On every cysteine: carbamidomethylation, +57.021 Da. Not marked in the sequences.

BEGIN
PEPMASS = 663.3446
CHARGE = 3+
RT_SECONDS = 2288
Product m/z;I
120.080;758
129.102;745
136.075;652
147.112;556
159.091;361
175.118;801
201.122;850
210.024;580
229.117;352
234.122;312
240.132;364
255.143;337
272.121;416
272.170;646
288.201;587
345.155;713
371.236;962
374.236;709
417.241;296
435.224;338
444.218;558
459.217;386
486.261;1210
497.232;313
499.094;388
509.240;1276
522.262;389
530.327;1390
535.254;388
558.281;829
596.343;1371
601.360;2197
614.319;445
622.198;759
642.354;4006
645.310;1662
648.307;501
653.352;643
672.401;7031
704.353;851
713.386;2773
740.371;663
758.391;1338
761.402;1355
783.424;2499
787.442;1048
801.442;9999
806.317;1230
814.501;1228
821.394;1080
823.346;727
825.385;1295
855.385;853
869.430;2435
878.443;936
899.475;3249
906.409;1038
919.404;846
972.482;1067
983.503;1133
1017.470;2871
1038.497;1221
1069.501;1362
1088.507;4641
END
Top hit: SGADKVSIGSDAVEAAIELR
Est. probability: 0.99
Calculated mass: 1987.0222 Da
Backbone bonds with an ion: 13 of 19
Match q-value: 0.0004
Protein match: Imidazole glycerol phosphate synthase hisHF (PPAR00522_LOCUS16268, A0A7S0V8H8)
Position in protein: 385-404
Residues the ladder does not order: S1-K5, G9-D11
Annotated peaks: 175.12 y1 | 288.20 y2 | 417.24 y3 | 530.33 y4 | 601.36 y5 | 672.40 y6 | 801.44 y7 | 459.22 b5 | 558.28 b6 | 645.31 b7 | 758.39 b8 | 1017.47 b11 | 509.24 b11^2 | 1088.51 b12 | 783.42 y7-18 | 878.44 y17-17^2 | 201.12 int(SI) | 229.12 int(VE) | 272.12 int(EAA)

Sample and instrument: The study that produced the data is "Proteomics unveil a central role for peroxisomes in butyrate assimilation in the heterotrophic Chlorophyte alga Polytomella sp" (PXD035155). Sample source (organism): Polytomella sp. SAG 198.80. Sample details: strain: SAG 198.80; material: cells; medium: HAP medium with acetate (1 gC/L); time: exponential growth phase. Proteins were proteolysed with trypsin. The peptides were measured on Q Exactive HF.